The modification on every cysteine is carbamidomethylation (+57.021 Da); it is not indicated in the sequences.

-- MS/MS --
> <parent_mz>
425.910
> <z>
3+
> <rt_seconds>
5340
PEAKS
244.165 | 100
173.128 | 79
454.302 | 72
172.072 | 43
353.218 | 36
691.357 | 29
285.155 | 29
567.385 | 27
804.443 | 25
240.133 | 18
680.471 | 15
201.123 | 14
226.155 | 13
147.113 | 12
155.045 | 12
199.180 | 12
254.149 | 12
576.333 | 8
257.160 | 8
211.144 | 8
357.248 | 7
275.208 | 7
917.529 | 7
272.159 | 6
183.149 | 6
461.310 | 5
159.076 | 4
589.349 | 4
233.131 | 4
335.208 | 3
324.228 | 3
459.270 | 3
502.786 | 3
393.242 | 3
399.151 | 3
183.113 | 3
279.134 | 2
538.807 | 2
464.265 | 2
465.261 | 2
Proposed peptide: SIASLIDDSVKK [very high]
Chemical formula: C55H98N14O20
Calculated mass: 1274.7082 Da
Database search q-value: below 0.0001
Organism: Bdellovibrio bacteriovorus
Observed mass: 1274.708 Da
Order not shown by the fragments: S1-I2, S9-V10
Peak identities: 244.165 (a3); 173.128 (a2); 691.357 (y6); 804.443 (y7); 201.123 (b2); 147.113 (y1); 254.149 (b3-H2O); 576.333 (y5); 357.248 (y3-NH3); 275.208 (y2); 917.529 (y8); 272.159 (b3); 461.310 (y4); 159.076 (AS internal); 459.270 (y8^2); 502.786 (y9^2); 183.113 (b2-H2O)
Another precursor seems to contribute: GNLIPLPK/2 at m/z 426.27, with 172.072 (b2); 285.155 (b3); 454.302 (y4); 567.385 (y5); 680.471 (y6)

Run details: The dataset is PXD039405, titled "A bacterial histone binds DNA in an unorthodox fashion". Conditions of this sample: organism: Bdellovibrio bacteriovorus; material: cells; extract: whole cell extract; method: Q Exactive, HCD, 120 min gradient. The peptides result from digestion with trypsin. Fragmentation technique: HCD.